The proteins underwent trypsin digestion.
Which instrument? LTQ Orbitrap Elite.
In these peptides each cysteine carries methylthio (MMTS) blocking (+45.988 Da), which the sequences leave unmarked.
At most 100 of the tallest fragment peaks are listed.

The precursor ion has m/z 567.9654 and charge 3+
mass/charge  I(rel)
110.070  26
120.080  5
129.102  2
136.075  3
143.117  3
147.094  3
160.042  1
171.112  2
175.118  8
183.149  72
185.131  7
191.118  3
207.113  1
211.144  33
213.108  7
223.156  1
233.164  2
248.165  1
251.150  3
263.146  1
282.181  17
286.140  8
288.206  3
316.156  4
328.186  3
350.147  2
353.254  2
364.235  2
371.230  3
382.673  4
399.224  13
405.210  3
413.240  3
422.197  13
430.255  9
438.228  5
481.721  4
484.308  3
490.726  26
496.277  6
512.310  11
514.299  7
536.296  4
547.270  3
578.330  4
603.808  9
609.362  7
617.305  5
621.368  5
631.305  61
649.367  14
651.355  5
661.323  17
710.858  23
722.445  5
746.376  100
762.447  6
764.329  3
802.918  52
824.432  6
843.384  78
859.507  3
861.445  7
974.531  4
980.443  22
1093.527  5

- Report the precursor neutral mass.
  It comes to 1700.874 Da, via (m/z − 1.00728) × 3.

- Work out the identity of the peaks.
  {"y1": 175.118, "y3": 405.210, "y5": 631.305, "y5++": 316.156, "y7": 843.384, "y7++": 422.197, "y8": 980.443, "y8++": 490.726, "y9": 1093.527, "y9++": 547.270, "y10++": 603.808, "y11++": 661.323, "y12++": 710.858, "y13++": 746.376, "y14++": 802.918, "b2": 211.144, "b3": 282.181, "b5": 496.277, "b6": 609.362, "b7": 722.445, "b8": 859.507, "b8++": 430.255, "b10++": 536.296, "y8-H2O++": 481.721, "a2": 183.149, "int(AV-CO)": 143.117, "int(AV)": 171.112, "int(LH-CO)": 223.156, "int(LH)": 251.150, "int(AVD)": 286.140, "int(VDL)": 328.186, "int(HPD)": 350.147, "int(LLH)": 364.235, "int(LAVD)": 399.224, "imm(H)": 110.070}

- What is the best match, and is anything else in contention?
  * PLAVDLLHPDPETER | 0.99

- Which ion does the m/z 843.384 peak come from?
  The peak at m/z 843.384 is the ion y7, which here means the last 7 residues (PDPETER), charge 1+.